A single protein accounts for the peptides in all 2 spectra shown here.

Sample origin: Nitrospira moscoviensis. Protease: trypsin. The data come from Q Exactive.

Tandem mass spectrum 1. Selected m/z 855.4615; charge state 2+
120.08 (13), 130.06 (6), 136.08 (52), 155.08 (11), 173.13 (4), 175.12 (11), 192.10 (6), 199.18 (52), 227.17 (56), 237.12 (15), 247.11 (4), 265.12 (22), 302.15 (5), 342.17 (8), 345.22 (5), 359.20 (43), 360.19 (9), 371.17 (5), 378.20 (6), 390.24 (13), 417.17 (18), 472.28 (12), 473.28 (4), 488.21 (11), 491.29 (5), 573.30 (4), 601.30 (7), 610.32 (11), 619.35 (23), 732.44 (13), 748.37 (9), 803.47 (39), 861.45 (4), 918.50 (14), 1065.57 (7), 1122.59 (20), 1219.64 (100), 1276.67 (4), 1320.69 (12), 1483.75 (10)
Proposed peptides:
  LLYTPGFDAIFIPSR (prob. 99%)
Peak assignments: 120.08 -> imm. F; 136.08 -> imm. Y; 155.08 -> int. PG; 175.12 -> y1; 199.18 -> a2; 227.17 -> b2; 237.12 -> int. YT-CO; 247.11 -> int. YT-H2O; 265.12 -> int. YT; 302.15 -> int. PGF; 342.17 -> y3-NH3; 359.20 -> y3; 360.19 -> int. LYT-H2O; 378.20 -> int. LYT; 390.24 -> b3; 417.17 -> int. PGFD; 472.28 -> y4; 488.21 -> int. PGFDA; 491.29 -> b4; 601.30 -> int. PGFDAI; 610.32 -> y11^2; 619.35 -> y5; 732.44 -> y6; 803.47 -> y7; 918.50 -> y8; 1065.57 -> y9; 1122.59 -> y10; 1219.64 -> y11; 1320.69 -> y12; 1483.75 -> y13

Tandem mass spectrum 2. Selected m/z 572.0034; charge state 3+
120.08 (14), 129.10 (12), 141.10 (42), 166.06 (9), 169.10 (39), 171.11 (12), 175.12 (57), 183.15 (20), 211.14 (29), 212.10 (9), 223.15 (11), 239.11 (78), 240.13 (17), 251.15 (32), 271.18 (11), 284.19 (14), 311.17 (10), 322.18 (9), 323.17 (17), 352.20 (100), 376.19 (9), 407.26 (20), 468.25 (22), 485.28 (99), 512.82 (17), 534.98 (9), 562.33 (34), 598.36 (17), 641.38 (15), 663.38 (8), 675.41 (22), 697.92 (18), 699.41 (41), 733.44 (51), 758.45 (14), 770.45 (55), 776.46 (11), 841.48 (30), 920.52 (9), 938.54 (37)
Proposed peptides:
  THIPLITPAATLPNVR (prob. 99%)
Peak assignments: 141.10 -> int. PA-CO; 169.10 -> int. PA; 175.12 -> y1; 183.15 -> int. IP-CO; 211.14 -> int. IP; 212.10 -> int. PN; 223.15 -> int. HI-CO; 239.11 -> b2; 240.13 -> int. PAA; 251.15 -> int. HI; 311.17 -> int. PNV; 352.20 -> b3; 468.25 -> y4-NH3; 485.28 -> y4; 562.33 -> b5; 598.36 -> y5; 675.41 -> b6; 699.41 -> y6; 758.45 -> b7-H2O; 770.45 -> y7; 776.46 -> b7; 841.48 -> y8; 938.54 -> y9

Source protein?
Putative Extracellular ligand-binding receptor (NITMOv2_3703, A0A0K2GGK7).

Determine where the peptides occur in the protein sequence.
THIPLITPAATLPNVR (368-383), LLYTPGFDAIFIPSR (494-508).

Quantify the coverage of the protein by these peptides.
Sequence coverage is 5% (31 of 651 residues).